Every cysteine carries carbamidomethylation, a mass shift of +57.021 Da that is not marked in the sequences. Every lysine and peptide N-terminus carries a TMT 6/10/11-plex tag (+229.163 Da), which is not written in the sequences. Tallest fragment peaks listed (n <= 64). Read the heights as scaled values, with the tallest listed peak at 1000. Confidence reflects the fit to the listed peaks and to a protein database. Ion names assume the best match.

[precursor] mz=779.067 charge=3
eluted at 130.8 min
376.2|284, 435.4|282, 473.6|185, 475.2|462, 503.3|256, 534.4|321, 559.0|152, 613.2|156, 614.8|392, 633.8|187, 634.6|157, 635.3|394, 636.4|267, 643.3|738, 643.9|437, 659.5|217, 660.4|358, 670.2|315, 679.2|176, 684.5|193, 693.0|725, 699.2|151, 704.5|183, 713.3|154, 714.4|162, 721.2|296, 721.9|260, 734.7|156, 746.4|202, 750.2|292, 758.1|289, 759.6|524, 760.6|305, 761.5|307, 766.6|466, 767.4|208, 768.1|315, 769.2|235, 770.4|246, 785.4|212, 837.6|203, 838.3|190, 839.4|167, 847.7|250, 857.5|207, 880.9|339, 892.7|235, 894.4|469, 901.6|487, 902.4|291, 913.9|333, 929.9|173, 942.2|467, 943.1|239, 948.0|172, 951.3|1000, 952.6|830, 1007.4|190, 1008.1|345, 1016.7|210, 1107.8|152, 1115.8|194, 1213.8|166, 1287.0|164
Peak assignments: 435.4 [y3 +LM(ox)R], 534.4 [y4 +V], 635.3 [y5 +T], 766.6 [y6 +M], 837.6 [y7 +A], 894.4 [y8 +G], 761.5 [y15^2], 503.3 [b3 +SGE], 713.3 [b5 +PL], 614.8 [b10^2], 643.3 [b11^2 +G], 693.0 [b12^2 +V], 721.2 [b13^2 +G], 750.2 [b14^2 +G], 785.4 [b15^2 +A], 901.6 [b17^2 +MT], 1007.4 [b19^2 +VL], 659.5 [y13-18^2], 942.2 [b18-18^2], 475.2 [a3], 857.5 [a7], 951.3 [y9 or b18^2], 767.4 [y6 13C]
Rank 1: SGEPLTADDLGVGGAMTVLM(ox)R
P(correct): 0.99
PTMs: oxidation on M20; Formula: C95[13C]4H168N25[15N]O34S2; Calculated monoisotopic mass: 2334.1762 Da; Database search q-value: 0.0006; Protein: formate--tetrahydrofolate ligase (PAPYR_5307, A0ABQ8UMU2); Protein's organism: Paratrimastix pyriformis

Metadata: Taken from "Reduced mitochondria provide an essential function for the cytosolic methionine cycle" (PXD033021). Sample origin: Paratrimastix pyriformis. The study maps the subcellular proteome of the free-living anaerobic flagellate Paratrimastix pyriformis, which has reduced mitochondria, using LOPIT. Differential centrifugation fractions were TMT-labelled, pooled into one multiplex and split into high-pH reversed-phase fractions, to assign proteins to organelles including those of one-carbon folate metabolism. Conditions of this sample: material: cells; tmt channels: differential centrifugation subcellular fractions (LOPIT). enzyme=trypsin. Fragmentation by CID; spectra measured on Orbitrap Fusion. Fragment m/z values are accurate only to about 0.5.